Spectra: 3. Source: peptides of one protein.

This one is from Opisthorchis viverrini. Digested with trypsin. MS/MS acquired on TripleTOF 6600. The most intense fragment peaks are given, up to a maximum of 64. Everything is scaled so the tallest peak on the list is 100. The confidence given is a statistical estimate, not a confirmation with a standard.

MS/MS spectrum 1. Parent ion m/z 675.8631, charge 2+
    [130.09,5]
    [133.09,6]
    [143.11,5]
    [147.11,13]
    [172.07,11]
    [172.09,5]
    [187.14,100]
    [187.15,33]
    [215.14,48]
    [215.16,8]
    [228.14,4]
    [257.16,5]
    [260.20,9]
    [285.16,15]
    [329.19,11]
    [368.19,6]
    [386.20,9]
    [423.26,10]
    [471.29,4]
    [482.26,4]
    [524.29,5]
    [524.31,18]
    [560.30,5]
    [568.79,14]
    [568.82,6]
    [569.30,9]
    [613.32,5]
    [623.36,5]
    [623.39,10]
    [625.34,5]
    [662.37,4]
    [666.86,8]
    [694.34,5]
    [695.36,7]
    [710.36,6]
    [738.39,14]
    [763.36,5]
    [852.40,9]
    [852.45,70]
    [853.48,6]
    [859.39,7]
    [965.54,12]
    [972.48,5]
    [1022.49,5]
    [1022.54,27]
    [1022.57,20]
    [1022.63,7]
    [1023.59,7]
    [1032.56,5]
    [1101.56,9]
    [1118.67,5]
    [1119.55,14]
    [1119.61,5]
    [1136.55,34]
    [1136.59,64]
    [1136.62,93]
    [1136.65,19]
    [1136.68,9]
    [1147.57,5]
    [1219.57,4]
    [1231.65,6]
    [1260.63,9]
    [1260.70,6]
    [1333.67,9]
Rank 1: TINGLNDVTYIK
Assignment confidence: 99%
Could also be: -
What each peak is:
    [130.09,5] "unassigned"
    [133.09,6] "unassigned"
    [143.11,5] "unassigned"
    [147.11,13] "y1"
    [172.07,11] "internal NG"
    [172.09,5] "unassigned"
    [187.14,100] "a2"
    [187.15,33] "unassigned"
    [215.14,48] "b2"
    [215.16,8] "unassigned"
    [228.14,4] "unassigned"
    [257.16,5] "unassigned"
    [260.20,9] "y2"
    [285.16,15] "unassigned"
    [329.19,11] "b3"
    [368.19,6] "b4-H2O"
    [386.20,9] "b4"
    [423.26,10] "y3"
    [471.29,4] "unassigned"
    [482.26,4] "b5-NH3"
    [524.29,5] "unassigned"
    [524.31,18] "y4"
    [560.30,5] "unassigned"
    [568.79,14] "y10(2+)"
    [568.82,6] "unassigned"
    [569.30,9] "unassigned"
    [613.32,5] "b6"
    [623.36,5] "y5"
    [623.39,10] "unassigned"
    [625.34,5] "y11(2+)"
    [662.37,4] "unassigned"
    [666.86,8] "parent-H2O(2+)"
    [694.34,5] "unassigned"
    [695.36,7] "unassigned"
    [710.36,6] "b7-H2O"
    [738.39,14] "y6"
    [763.36,5] "unassigned"
    [852.40,9] "unassigned"
    [852.45,70] "y7"
    [853.48,6] "unassigned"
    [859.39,7] "unassigned"
    [965.54,12] "y8"
    [972.48,5] "unassigned"
    [1022.49,5] "unassigned"
    [1022.54,27] "y9"
    [1022.57,20] "unassigned"
    [1022.63,7] "unassigned"
    [1023.59,7] "unassigned"
    [1032.56,5] "unassigned"
    [1101.56,9] "unassigned"
    [1118.67,5] "unassigned"
    [1119.55,14] "y10-NH3"
    [1119.61,5] "unassigned"
    [1136.55,34] "unassigned"
    [1136.59,64] "y10"
    [1136.62,93] "unassigned"
    [1136.65,19] "unassigned"
    [1136.68,9] "unassigned"
    [1147.57,5] "unassigned"
    [1219.57,4] "unassigned"
    [1231.65,6] "y11-H2O"
    [1260.63,9] "unassigned"
    [1260.70,6] "unassigned"
    [1333.67,9] "unassigned"

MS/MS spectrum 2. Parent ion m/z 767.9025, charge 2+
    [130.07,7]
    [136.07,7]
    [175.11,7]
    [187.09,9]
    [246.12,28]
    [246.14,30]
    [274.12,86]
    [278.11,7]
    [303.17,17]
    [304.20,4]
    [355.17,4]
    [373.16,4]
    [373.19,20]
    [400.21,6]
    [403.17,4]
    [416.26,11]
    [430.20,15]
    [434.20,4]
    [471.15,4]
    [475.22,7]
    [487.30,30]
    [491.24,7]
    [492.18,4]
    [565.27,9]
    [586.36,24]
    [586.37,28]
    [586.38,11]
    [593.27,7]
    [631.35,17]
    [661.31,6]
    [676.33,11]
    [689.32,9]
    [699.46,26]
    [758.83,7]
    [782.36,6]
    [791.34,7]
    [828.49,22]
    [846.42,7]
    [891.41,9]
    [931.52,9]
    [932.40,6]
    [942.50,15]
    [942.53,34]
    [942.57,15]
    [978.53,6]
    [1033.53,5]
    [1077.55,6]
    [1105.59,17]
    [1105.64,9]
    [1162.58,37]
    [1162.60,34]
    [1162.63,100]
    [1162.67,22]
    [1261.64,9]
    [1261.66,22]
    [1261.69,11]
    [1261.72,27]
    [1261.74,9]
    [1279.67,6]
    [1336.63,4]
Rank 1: SWVGYNEIVAIQR
Assignment confidence: 99%
Could also be: -
What each peak is:
    [130.07,7] "unassigned"
    [136.07,7] "unassigned"
    [175.11,7] "unassigned"
    [187.09,9] "unassigned"
    [246.12,28] "a2"
    [246.14,30] "unassigned"
    [274.12,86] "b2"
    [278.11,7] "internal YN"
    [303.17,17] "y2"
    [304.20,4] "unassigned"
    [355.17,4] "b3-H2O"
    [373.16,4] "unassigned"
    [373.19,20] "b3"
    [400.21,6] "unassigned"
    [403.17,4] "unassigned"
    [416.26,11] "y3"
    [430.20,15] "b4"
    [434.20,4] "internal VGYN"
    [471.15,4] "unassigned"
    [475.22,7] "unassigned"
    [487.30,30] "y4"
    [491.24,7] "unassigned"
    [492.18,4] "unassigned"
    [565.27,9] "unassigned"
    [586.36,24] "unassigned"
    [586.37,28] "y5"
    [586.38,11] "unassigned"
    [593.27,7] "b5"
    [631.35,17] "y11(2+)"
    [661.31,6] "unassigned"
    [676.33,11] "unassigned"
    [689.32,9] "unassigned"
    [699.46,26] "y6"
    [758.83,7] "unassigned"
    [782.36,6] "unassigned"
    [791.34,7] "unassigned"
    [828.49,22] "y7"
    [846.42,7] "unassigned"
    [891.41,9] "unassigned"
    [931.52,9] "unassigned"
    [932.40,6] "b8-NH3"
    [942.50,15] "unassigned"
    [942.53,34] "y8"
    [942.57,15] "unassigned"
    [978.53,6] "unassigned"
    [1033.53,5] "unassigned"
    [1077.55,6] "unassigned"
    [1105.59,17] "y9"
    [1105.64,9] "unassigned"
    [1162.58,37] "unassigned"
    [1162.60,34] "unassigned"
    [1162.63,100] "y10"
    [1162.67,22] "unassigned"
    [1261.64,9] "unassigned"
    [1261.66,22] "unassigned"
    [1261.69,11] "y11"
    [1261.72,27] "unassigned"
    [1261.74,9] "unassigned"
    [1279.67,6] "unassigned"
    [1336.63,4] "unassigned"

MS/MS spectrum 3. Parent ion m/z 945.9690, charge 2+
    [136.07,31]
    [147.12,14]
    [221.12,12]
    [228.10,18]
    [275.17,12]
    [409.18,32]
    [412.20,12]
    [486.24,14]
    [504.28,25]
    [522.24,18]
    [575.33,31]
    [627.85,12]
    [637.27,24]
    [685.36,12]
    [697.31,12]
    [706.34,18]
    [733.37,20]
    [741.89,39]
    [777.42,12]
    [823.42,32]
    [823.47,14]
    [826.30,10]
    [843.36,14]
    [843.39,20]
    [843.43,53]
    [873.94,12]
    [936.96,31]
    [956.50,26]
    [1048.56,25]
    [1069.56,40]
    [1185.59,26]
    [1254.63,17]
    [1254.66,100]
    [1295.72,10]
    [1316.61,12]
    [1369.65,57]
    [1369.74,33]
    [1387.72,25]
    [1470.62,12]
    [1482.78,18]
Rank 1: GSTYIDGQLIHMATQQK
Assignment confidence: 99%
Could also be: -
What each peak is:
    [136.07,31] "Y immonium"
    [147.12,14] "unassigned"
    [221.12,12] "unassigned"
    [228.10,18] "b3-H2O"
    [275.17,12] "y2"
    [409.18,32] "b4"
    [412.20,12] "unassigned"
    [486.24,14] "unassigned"
    [504.28,25] "y4"
    [522.24,18] "unassigned"
    [575.33,31] "unassigned"
    [627.85,12] "unassigned"
    [637.27,24] "b6"
    [685.36,12] "y12(2+)"
    [697.31,12] "unassigned"
    [706.34,18] "y6"
    [733.37,20] "y13-NH3(2+)"
    [741.89,39] "y13(2+)"
    [777.42,12] "unassigned"
    [823.42,32] "y14(2+)"
    [823.47,14] "unassigned"
    [826.30,10] "unassigned"
    [843.36,14] "unassigned"
    [843.39,20] "unassigned"
    [843.43,53] "y7"
    [873.94,12] "y15(2+)"
    [936.96,31] "parent-H2O(2+)"
    [956.50,26] "y8"
    [1048.56,25] "unassigned"
    [1069.56,40] "y9"
    [1185.59,26] "b11"
    [1254.63,17] "unassigned"
    [1254.66,100] "y11"
    [1295.72,10] "unassigned"
    [1316.61,12] "b12"
    [1369.65,57] "b13-H2O"
    [1369.74,33] "unassigned"
    [1387.72,25] "unassigned"
    [1470.62,12] "unassigned"
    [1482.78,18] "y13"

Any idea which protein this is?
Trematode PH-like domain-containing protein (T265_08367, A0A074Z9A9).

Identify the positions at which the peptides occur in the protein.
GSTYIDGQLIHMATQQK (15-31), SWVGYNEIVAIQR (96-108), TINGLNDVTYIK (256-267).

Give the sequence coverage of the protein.
42 of 322 amino acid residues (13%).